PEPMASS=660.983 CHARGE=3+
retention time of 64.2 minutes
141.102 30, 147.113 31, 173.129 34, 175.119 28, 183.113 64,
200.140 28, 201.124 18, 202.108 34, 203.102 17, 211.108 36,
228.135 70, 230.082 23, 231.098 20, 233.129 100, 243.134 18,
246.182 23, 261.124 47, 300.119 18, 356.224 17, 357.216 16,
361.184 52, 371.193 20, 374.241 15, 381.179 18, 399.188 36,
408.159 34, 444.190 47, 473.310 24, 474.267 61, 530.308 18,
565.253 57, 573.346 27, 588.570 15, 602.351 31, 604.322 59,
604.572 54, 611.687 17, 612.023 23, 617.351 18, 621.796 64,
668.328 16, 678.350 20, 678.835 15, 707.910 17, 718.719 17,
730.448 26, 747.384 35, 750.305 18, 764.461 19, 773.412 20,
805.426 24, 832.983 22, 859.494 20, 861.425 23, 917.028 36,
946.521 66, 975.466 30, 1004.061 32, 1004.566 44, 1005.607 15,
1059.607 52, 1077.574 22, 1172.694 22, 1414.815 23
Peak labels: 474.267 is y4, 361.184 is y3, 399.188 is b4-H2O, 747.384 is y6, 975.466 is y8, 175.119 is y1, 861.425 is y7, 231.098 is b2, 300.119 is b3-H2O, 203.102 is a2
Top candidate: ETSVITEVM[+15.9949]NNC[+71.0371]VLGER (moderate)
Precursor neutral mass: 1979.927 Da

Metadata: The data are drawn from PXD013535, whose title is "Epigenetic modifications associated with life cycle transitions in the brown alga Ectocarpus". Biological source: Ectocarpus siliculosus. Conditions of this sample: strain: Ec32; material: histones from isolated nuclei; extract: acid-extracted histones, SDS-PAGE gel band, protease digest. Enzyme used for proteolysis: trypsin. Spectra were acquired by HCD fragmentation; the instrument was Q Exactive HF-X.